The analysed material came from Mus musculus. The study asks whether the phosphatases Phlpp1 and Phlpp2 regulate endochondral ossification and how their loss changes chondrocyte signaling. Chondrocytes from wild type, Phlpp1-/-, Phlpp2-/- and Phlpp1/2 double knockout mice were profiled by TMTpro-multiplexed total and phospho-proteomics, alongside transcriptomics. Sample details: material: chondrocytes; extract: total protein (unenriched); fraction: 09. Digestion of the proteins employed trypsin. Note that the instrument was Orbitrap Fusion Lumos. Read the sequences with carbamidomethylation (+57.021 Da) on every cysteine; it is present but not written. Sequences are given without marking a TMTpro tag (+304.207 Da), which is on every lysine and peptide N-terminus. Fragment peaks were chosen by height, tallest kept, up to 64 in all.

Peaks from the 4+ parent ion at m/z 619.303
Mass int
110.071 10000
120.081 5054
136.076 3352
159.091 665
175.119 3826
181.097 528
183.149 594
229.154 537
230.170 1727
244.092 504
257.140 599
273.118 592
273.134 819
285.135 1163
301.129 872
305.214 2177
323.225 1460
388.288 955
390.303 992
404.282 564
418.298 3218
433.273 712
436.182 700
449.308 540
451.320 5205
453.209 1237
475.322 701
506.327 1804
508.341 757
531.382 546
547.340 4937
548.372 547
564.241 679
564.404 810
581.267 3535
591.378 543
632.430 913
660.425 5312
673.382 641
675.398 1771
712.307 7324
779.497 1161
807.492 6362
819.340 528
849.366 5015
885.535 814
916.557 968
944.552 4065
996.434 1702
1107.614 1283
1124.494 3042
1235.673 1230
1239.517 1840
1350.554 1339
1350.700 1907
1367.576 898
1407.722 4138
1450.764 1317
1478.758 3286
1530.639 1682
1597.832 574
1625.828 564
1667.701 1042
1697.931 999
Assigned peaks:
- y1 +R, 175.119
- y3 +YD, 453.209
- y4 +Q, 581.267
- y5 +M, 712.307
- y6 +H, 849.366
- y7 +F, 996.434
- y9 +GA, 1124.494
- y10 +D, 1239.517
- y11 +Q, 1367.576
- y12 +Y, 1530.639
- y13 +H, 1667.701
- b1 +I, 418.298
- b2 +E, 547.340
- b3 +L, 660.425
- b4 +F, 807.492
- b5 +H, 944.552
- b6 +Y, 1107.614
- b7 +Q, 1235.673
- b8 +D, 1350.700
- b9 +G, 1407.722
- b10 +A, 1478.758
- b11 +F, 1625.828
- y2-NH3, 273.118
- y3-NH3, 436.182
- y4-NH3, 564.241
- y11-NH3, 1350.554
- a1, 390.303
- a3, 632.430
- a4, 779.497
- a5, 916.557
- a10, 1450.764
- a11, 1597.832
- internal QD, 244.092
- internal FH-CO, 257.140
- internal HY-CO, 273.134
- internal FH, 285.135
- internal HY, 301.129
- immonium H, 110.071
- immonium F, 120.081
- immonium Y, 136.076
- whole tag, 305.214
Assignment: IELFHYQDGAFHMQYDR (99%)
Mods: only the fixed ones; Molecular formula: C107[13C]7H161N27[15N]2O31S; Explained intensity: 81%; Source protein: Protein disulfide-isomerase A5 (Pdia5, Q921X9); Location: 106-122; Species: Mus musculus